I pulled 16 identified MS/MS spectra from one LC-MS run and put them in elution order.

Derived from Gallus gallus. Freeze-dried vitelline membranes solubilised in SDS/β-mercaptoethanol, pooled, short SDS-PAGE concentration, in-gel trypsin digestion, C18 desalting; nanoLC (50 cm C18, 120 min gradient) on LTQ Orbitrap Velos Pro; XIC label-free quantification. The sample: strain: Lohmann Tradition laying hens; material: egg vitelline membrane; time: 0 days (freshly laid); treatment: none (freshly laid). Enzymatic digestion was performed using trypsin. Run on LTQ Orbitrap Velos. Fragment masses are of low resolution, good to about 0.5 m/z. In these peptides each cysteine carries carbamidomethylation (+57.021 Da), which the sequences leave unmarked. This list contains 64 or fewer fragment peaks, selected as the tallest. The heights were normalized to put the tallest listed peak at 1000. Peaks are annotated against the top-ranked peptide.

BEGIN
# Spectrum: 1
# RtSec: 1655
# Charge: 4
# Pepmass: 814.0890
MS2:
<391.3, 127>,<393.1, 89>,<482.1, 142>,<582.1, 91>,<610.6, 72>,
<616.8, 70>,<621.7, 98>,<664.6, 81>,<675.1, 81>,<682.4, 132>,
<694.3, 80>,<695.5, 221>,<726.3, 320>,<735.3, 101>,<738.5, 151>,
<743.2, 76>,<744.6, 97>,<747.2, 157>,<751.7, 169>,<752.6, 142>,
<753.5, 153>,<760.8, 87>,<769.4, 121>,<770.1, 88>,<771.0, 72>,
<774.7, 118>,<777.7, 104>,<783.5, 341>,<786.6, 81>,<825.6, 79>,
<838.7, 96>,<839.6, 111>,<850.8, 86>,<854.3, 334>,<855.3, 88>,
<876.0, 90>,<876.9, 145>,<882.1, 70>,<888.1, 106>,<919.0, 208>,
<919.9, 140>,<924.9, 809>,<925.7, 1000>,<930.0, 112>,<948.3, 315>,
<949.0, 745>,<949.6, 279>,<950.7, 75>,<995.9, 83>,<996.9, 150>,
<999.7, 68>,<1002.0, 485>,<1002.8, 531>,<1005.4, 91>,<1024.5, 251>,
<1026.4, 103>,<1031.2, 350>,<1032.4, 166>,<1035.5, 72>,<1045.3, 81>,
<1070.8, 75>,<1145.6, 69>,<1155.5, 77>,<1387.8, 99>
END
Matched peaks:
ion	m/z
y6	695.5
y12^2	610.6
y14^2	682.4
y16^2	783.5
y18^2	876.0
y21^2	1005.4
y26^3	854.3
y28^3	924.9
y30^3	1002.0
y31^3	1031.2
b4	482.1
b6	694.3
b3-H2O	393.1
y20^2 or y29^3	948.3
First choice: YSCAPDNHGLEDGSGQDSGSAAGTSHETKGNF
Confidence: 90%
Could also be: none

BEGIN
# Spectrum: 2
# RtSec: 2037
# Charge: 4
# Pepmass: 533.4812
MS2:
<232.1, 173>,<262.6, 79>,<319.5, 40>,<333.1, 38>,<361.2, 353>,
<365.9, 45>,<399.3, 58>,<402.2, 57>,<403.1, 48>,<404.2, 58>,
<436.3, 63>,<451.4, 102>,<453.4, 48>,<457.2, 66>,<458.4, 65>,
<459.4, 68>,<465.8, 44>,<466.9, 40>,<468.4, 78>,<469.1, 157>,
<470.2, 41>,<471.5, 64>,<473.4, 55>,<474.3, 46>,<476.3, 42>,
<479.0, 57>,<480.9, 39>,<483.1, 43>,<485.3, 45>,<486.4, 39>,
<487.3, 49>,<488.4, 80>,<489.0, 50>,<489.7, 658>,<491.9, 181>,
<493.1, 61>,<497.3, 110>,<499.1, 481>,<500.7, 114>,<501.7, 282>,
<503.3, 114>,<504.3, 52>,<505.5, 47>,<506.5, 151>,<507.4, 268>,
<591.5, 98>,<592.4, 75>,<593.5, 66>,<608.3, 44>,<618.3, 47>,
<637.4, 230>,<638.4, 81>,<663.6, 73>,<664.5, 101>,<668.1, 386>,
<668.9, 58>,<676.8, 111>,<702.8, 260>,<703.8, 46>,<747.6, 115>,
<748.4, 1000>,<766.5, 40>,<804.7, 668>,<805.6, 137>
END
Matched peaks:
ion	m/z
y2	232.1
y3	361.2
y5	637.4
b3	402.2
b10^2	668.1
b11^2	747.6
b11^3	499.1
b12^2	804.7
y5 M+1	638.4
First choice: ICKYDEHECVCIYEGR
Confidence: 99%
Could also be: none

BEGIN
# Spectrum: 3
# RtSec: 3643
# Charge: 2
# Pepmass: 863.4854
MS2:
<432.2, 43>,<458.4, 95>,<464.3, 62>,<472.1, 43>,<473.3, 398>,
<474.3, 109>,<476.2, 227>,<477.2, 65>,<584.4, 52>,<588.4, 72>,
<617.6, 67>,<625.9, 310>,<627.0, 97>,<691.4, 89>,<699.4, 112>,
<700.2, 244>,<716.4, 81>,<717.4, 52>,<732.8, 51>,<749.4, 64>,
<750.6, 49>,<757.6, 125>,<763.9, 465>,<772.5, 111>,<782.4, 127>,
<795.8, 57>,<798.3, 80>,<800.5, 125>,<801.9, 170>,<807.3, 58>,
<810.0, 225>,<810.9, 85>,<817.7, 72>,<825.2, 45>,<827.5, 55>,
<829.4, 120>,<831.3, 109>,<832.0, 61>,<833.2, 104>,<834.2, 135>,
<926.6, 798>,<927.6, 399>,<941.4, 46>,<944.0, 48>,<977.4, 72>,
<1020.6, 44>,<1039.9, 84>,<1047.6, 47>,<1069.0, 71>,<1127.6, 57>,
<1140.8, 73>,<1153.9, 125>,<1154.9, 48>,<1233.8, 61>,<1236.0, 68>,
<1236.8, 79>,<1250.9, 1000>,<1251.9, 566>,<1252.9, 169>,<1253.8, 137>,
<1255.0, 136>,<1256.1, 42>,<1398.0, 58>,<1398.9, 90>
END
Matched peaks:
ion	m/z
y4	473.3
y5	588.4
y6	716.4
y7	829.4
y8	926.6
y9	1039.9
y10	1153.9
y11	1250.9
y11^2	625.9
y12	1398.0
y13^2	763.9
b4	476.2
b7	800.5
y11-NH3	1233.8
b4-H2O	458.4
b7-H2O	782.4
b11-NH3	1236.8
a7	772.5
y6-NH3 or y12^2	699.4
y4 M+1	474.3
b4 M+1	477.2
y8 M+1	927.6
y10 M+1	1154.9
y11 M+1	1251.9
First choice: AEKFPNIPLKDLGQR
Confidence: 99%
Could also be: none

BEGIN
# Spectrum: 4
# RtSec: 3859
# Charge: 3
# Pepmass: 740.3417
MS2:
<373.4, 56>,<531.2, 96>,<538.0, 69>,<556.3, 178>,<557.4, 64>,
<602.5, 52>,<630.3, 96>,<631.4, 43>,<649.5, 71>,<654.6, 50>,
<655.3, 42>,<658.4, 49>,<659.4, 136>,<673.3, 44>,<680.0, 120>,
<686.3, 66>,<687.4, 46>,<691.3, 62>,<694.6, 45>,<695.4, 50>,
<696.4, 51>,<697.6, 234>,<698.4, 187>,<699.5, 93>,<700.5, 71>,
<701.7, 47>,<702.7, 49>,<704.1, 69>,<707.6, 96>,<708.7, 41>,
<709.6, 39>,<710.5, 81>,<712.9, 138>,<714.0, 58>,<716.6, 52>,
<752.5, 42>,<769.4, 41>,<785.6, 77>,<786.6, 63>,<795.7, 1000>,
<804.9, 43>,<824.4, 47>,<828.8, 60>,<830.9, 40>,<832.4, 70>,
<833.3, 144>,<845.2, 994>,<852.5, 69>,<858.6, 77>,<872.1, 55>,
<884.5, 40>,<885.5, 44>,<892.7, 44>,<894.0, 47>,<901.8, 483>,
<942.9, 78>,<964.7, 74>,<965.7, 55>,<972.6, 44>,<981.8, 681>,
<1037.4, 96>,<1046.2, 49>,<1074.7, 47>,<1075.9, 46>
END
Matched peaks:
ion	m/z
y5	556.3
y13^2	795.7
y14^2	845.2
y15^2	901.8
y16^2	981.8
b5	531.2
b6	630.3
y5 M+1	557.4
b6 M+1	631.4
First choice: AGECLVLCLEDKDCPPSQK
Confidence: 99%
Could also be: none

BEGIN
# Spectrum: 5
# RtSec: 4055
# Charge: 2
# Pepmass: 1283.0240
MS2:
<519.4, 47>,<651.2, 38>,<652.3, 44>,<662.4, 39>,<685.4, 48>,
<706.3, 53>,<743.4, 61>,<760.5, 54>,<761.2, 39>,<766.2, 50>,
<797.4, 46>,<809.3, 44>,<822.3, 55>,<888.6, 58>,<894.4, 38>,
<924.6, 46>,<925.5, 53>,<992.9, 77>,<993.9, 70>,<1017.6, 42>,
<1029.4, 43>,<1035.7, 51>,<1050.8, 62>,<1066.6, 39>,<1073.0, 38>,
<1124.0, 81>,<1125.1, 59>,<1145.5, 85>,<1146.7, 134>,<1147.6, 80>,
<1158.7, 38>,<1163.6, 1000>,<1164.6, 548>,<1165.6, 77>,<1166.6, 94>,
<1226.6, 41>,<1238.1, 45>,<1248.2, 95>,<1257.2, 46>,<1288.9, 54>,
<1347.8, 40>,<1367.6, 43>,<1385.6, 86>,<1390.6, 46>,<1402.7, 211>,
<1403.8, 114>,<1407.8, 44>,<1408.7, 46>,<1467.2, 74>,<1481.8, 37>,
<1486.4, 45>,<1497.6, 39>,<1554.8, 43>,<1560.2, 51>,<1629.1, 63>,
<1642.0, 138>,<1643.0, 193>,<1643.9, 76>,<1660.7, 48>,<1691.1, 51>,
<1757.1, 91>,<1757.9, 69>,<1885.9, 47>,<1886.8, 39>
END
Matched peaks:
ion	m/z
y4	519.4
y9	1066.6
y10	1163.6
y12	1407.8
y13	1554.8
y14	1642.0
y15	1757.1
y16	1885.9
y18^2	1050.8
y19^2	1124.0
b7	809.3
b8	924.6
b10	1158.7
b12	1402.7
y8-H2O	888.6
y10-NH3	1146.7
b6-H2O	662.4
b13-H2O	1481.8
b20^2 or y10-H2O	1145.5
y10-NH3 M+1	1147.6
y10 M+1	1164.6
b12 M+1	1403.8
y12 M+1	1408.7
y15 M+1	1757.9
y16 M+1	1886.8
First choice: ASCFDVEDSFEDPCSNSVDKEK
Confidence: 99%
Could also be: none

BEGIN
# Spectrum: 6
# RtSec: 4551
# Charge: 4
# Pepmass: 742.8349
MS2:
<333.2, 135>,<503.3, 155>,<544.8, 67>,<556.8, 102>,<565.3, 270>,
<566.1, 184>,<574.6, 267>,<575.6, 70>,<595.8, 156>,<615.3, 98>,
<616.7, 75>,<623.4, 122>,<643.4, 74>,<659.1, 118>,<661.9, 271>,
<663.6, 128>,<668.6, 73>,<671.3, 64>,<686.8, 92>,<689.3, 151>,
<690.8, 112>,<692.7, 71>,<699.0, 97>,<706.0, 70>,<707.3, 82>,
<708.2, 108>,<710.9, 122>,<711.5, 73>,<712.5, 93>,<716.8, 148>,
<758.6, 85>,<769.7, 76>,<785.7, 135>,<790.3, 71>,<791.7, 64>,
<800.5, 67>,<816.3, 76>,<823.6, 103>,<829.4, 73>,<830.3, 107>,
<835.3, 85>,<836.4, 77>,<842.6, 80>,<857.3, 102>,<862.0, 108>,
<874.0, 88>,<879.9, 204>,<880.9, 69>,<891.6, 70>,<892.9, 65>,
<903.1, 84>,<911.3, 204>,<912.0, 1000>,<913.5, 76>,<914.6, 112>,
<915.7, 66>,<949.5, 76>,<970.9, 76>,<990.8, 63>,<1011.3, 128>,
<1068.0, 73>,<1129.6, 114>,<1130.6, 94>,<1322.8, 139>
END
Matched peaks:
ion	m/z
y3	333.2
y5	503.3
y6	663.6
y8	835.3
y9	949.5
y11^2	574.6
b14^2	862.0
y11-H2O	1129.6
y11-H2O M+1	1130.6
First choice: AKKSDCGEWQWSVCVPTNGDCGLGTR
Confidence: 90%
Could also be: none

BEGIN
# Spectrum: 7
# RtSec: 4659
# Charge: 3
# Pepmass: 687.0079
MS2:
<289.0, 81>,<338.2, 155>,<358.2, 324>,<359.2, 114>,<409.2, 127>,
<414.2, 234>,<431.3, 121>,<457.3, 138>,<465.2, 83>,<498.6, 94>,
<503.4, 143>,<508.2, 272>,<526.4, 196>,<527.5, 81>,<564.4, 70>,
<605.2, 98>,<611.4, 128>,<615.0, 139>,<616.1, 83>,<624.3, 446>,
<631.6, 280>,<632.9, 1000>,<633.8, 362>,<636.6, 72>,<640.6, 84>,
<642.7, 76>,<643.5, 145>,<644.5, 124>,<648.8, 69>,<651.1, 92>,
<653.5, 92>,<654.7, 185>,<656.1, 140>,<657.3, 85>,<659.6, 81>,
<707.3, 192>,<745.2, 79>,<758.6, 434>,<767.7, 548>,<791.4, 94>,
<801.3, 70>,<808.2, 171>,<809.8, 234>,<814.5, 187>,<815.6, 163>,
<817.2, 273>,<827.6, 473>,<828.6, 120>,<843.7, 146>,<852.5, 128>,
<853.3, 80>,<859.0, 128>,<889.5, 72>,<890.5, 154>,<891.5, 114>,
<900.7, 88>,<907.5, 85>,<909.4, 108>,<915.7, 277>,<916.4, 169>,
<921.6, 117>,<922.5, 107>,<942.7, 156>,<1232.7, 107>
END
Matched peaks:
ion	m/z
y4	503.4
y5	631.6
y7	827.6
y8	942.7
y13^2	767.7
y14^2	817.2
y15^2	852.5
y16^2	909.4
b5	526.4
b7	801.3
b11	1232.7
y13-H2O^2	758.6
b5 M+1	527.5
y7 M+1	828.6
First choice: EILAVDCSQTDPVQSQLR
Confidence: 99%
Could also be: none

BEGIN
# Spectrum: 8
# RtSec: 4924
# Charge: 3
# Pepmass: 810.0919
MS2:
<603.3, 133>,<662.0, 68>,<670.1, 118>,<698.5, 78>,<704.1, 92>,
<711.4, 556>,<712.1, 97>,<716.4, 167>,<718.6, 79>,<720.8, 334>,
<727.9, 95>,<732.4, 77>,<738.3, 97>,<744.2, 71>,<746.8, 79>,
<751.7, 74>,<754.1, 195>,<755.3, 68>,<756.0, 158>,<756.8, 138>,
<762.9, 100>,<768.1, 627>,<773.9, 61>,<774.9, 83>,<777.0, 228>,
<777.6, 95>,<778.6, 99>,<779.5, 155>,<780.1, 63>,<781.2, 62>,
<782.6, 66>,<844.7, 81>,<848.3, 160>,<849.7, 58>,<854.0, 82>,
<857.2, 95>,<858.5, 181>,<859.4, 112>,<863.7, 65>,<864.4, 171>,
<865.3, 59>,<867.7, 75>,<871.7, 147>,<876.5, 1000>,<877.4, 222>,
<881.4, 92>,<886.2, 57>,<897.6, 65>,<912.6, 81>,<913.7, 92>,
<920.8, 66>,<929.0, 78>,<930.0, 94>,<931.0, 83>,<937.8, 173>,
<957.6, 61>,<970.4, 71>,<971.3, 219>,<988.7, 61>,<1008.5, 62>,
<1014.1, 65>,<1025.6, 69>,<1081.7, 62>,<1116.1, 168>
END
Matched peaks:
ion	m/z
y5	603.3
y6	716.4
y7	876.5
y14^2	881.4
y15^2	937.8
b10	1081.7
b12^2	670.1
b14^2	777.0
b15^2	857.2
b16^2	913.7
b18^2	1014.1
y7-H2O	858.5
b8-NH3	779.5
b13-H2O^2	711.4
b14-H2O^2	768.1
b13^2 or y18^3	720.8
y7-H2O M+1	859.4
y7 M+1	877.4
First choice: VVAEGVLQREEQTICINSNLR
Confidence: 99%
Could also be: none

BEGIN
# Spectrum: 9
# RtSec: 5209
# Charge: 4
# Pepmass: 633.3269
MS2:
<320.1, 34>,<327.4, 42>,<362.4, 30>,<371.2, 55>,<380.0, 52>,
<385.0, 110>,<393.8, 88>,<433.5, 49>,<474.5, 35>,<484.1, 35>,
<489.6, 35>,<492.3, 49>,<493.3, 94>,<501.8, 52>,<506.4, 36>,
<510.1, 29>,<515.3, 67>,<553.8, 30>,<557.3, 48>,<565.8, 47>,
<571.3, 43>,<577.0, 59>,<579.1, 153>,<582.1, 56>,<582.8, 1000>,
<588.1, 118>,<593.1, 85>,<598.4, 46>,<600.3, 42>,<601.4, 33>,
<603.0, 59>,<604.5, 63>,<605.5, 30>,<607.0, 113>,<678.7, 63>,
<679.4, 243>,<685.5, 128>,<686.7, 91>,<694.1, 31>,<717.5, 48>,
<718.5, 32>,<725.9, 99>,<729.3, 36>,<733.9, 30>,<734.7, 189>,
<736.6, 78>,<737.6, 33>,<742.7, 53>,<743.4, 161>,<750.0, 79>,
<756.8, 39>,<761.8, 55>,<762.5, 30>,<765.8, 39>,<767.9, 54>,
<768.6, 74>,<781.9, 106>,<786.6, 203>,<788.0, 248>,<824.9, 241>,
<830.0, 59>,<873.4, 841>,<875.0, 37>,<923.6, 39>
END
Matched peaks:
ion	m/z
y3	362.4
y6	736.6
y7	873.4
y12^2	743.4
y13^2	824.9
y14^3	582.8
b3	327.4
b4	474.5
b5	571.3
b6	685.5
b7	786.6
b7^2	393.8
b10^2	588.1
b10-H2O^2	579.1
y6 M+1	737.6
First choice: AVRFPNTPYQLLEQHITCNTK
Confidence: 99%
Could also be: none

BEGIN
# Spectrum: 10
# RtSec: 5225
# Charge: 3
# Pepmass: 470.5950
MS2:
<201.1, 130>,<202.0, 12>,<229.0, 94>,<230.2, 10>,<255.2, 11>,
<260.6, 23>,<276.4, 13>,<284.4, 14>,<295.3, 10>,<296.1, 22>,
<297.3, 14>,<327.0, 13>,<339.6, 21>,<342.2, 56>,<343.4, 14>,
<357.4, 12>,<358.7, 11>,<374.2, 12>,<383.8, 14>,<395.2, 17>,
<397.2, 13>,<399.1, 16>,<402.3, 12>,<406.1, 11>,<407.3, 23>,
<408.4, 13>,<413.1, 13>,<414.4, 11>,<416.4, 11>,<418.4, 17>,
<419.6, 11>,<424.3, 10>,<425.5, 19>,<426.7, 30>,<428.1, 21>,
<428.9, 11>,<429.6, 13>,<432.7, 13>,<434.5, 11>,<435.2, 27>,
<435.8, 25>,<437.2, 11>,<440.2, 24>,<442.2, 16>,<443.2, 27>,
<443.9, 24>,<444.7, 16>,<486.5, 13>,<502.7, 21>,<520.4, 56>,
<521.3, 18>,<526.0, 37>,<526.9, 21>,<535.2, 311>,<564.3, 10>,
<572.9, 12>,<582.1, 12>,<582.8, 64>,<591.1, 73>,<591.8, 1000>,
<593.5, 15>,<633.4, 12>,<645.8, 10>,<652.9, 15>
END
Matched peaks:
ion	m/z
y3	407.3
y4	520.4
y9^2	535.2
y10^2	591.8
b2	229.0
b3	342.2
a2	201.1
y4 M+1	521.3
First choice: DLLFKDSAIM[Oxidation]LK
Confidence: 99%
Could also be: none

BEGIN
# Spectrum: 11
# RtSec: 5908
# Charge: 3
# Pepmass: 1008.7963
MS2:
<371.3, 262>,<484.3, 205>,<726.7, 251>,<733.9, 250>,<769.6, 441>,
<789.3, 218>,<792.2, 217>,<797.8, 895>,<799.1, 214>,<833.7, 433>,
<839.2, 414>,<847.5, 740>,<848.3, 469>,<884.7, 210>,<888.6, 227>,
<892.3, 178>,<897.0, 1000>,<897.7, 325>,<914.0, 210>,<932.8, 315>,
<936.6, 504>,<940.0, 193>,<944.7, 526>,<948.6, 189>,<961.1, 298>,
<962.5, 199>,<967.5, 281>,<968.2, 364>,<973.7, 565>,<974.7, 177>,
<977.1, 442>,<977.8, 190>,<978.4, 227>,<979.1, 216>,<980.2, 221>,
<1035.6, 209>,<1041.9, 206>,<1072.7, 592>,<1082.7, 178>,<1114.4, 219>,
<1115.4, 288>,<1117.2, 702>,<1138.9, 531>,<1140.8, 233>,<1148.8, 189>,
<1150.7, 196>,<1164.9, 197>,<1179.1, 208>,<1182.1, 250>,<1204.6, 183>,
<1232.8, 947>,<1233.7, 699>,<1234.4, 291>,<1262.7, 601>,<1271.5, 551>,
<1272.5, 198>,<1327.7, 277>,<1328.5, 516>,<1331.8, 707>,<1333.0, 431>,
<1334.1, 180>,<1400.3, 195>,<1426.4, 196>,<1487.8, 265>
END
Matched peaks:
ion	m/z
y3	371.3
y6	726.7
y8	944.7
y10	1072.7
y11	1232.8
y12	1331.8
y22^2	1164.9
y26^3	932.8
b14^2	733.9
b15^2	769.6
b17^2	847.5
b18^2	897.0
b19^2	977.1
b25^2	1271.5
b26^2	1327.7
b12-H2O	1204.6
b19-H2O^2	968.2
b16^2 or y7	797.8
y11 M+1	1233.7
First choice: ASAWGSHNCGHGEDAGVVCAGFAELLPVR
Confidence: 90%
Could also be: none

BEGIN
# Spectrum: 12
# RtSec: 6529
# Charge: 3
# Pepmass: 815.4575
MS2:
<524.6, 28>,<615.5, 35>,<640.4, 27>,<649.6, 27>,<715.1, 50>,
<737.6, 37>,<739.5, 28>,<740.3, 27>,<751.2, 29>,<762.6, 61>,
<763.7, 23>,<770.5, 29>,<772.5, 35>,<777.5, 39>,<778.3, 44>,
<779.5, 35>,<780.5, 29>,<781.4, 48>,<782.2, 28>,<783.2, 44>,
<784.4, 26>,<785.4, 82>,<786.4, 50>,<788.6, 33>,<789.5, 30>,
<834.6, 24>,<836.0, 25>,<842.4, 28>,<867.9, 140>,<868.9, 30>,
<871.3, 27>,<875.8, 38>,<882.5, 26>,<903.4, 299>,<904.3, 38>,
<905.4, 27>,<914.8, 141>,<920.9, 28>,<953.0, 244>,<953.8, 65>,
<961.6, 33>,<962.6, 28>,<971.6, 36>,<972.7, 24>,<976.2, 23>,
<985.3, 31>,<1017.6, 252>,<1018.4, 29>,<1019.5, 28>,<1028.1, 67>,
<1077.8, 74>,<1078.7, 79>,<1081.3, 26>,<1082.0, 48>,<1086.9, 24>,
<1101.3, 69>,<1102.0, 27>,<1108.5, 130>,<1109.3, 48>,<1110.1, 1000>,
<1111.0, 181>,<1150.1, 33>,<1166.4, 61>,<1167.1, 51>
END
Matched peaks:
ion	m/z
y14^2	867.9
y15^2	903.4
y16^2	953.0
b6	640.4
b9	971.6
b9 M+1	972.7
First choice: ILGQEVAFININKELLQQVM[Oxidation]K
Confidence: 99%
Could also be: none

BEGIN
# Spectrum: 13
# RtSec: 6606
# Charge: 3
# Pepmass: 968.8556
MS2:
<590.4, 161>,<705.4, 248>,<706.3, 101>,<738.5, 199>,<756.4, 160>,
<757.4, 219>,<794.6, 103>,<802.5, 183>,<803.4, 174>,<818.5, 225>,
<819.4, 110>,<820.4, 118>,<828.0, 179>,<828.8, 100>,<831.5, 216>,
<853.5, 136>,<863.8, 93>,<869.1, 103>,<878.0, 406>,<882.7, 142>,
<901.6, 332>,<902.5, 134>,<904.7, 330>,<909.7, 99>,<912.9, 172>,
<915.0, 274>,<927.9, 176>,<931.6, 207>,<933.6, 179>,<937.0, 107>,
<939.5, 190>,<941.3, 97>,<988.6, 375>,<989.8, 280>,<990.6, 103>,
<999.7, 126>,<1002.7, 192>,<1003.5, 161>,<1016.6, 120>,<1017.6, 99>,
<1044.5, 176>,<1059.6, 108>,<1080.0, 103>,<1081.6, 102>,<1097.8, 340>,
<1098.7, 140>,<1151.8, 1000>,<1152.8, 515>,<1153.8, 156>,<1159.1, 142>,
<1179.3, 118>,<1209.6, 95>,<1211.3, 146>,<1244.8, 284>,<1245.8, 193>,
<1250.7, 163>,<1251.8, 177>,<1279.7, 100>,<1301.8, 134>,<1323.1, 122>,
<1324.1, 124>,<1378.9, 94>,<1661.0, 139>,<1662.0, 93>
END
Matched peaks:
ion	m/z
y6	590.4
y7	705.4
y8	818.5
y9	931.6
y10	988.6
y11	1151.8
y12	1250.7
y13	1378.9
y15^2	802.5
y16	1661.0
y17^2	904.7
y19^2	1002.7
y20^2	1059.6
b8	901.6
b10	1097.8
b11	1244.8
b12	1301.8
b15^2	828.0
b24^2	1279.7
b25^2 or y25^2	1323.1
y7 M+1	706.3
y8 M+1	819.4
b8 M+1	902.5
b10 M+1	1098.7
y11 M+1	1152.8
b11 M+1	1245.8
y16 M+1	1662.0
First choice: YPPKTSLNPVFGPQQVYGLIDGSVSIK
Confidence: 99%
Could also be: none

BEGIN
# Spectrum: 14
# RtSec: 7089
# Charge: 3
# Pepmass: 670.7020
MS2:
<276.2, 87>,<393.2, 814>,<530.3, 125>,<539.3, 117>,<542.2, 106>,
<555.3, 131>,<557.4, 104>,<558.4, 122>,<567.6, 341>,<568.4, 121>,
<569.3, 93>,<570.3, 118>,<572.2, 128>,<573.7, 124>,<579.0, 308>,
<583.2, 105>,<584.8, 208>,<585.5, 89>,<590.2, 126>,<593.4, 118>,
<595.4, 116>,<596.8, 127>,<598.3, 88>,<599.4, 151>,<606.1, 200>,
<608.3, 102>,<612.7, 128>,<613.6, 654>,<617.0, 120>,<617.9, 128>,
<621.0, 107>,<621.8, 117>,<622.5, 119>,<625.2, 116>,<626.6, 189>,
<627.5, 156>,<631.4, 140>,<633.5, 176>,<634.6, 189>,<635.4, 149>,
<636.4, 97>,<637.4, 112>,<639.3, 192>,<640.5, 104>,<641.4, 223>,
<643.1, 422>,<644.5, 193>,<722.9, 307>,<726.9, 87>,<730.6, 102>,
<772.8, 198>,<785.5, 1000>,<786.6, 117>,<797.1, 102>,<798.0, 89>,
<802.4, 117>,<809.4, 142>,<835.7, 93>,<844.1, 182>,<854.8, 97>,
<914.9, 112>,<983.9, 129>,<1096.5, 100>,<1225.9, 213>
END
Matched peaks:
ion	m/z
y5	573.7
y7	785.5
y7^2	393.2
y10^2	579.0
y14^2	835.7
b5	567.6
b8	983.9
b10	1225.9
b10^2	613.6
b5 M+1	568.4
y7 M+1	786.6
First choice: LLNLITWELEPDGVLER
Confidence: 90%
Could also be: none

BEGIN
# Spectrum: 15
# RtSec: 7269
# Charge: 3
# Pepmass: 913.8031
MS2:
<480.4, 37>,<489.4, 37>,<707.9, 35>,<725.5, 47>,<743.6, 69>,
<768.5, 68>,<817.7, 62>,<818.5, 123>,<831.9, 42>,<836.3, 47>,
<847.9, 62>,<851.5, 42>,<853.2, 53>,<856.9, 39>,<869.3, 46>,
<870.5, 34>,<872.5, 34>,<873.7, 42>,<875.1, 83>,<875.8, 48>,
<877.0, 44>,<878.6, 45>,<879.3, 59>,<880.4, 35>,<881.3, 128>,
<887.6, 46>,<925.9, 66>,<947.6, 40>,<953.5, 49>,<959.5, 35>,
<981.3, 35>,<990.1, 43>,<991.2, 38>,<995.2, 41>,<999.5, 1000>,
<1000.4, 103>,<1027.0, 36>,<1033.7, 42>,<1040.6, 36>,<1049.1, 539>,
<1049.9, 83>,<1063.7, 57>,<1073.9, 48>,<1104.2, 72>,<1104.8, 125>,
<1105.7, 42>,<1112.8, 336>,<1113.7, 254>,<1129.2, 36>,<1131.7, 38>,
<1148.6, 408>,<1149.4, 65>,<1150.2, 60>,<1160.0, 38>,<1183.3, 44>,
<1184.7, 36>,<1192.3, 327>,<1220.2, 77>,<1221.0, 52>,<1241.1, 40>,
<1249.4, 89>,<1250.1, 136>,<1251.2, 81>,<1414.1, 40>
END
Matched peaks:
ion	m/z
y4	489.4
y9	1033.7
y16^2	875.1
y18^2	999.5
y20^2	1112.8
y23^2	1249.4
b10-H2O	872.5
First choice: GGGADSAQVFTDVGLAFLSDTIKSNLR
Confidence: 90%
Could also be: none

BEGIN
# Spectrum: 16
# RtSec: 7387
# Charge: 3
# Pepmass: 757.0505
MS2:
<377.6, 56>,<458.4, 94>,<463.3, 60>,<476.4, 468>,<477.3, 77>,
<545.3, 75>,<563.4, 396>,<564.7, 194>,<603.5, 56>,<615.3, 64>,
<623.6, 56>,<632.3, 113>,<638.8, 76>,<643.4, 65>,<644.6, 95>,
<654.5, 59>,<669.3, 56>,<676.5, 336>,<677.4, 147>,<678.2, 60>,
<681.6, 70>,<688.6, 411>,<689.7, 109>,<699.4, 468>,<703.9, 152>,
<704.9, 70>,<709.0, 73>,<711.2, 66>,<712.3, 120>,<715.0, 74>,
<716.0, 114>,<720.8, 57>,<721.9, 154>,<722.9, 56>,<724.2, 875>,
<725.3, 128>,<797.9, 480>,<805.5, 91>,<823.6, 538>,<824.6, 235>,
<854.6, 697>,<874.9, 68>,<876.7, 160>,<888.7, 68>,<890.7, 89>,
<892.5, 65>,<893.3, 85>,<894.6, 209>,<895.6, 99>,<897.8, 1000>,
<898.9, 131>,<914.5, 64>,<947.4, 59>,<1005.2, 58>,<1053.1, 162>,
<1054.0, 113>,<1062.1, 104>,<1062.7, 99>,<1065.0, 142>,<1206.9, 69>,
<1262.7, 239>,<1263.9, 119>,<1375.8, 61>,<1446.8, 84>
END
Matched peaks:
ion	m/z
y4	476.4
y5	563.4
y6	676.5
y7	823.6
y8	894.6
b13^2	603.5
b14	1262.7
b15	1375.8
b15^2	688.6
b16	1446.8
b16^2	724.2
b17^2	797.9
b19^2	897.8
b22^2	1062.1
y4-H2O	458.4
y7-H2O	805.5
y8-H2O	876.7
y13-H2O^2	681.6
y19-H2O^2	1005.2
b16-H2O^2	715.0
b19-H2O^2	888.7
b22-H2O^2	1053.1
y4 M+1	477.3
y6 M+1	677.4
y7 M+1	824.6
y8 M+1	895.6
First choice: GGGADSAQVFTDVGLAFLSDTIK
Confidence: 90%
Could also be: none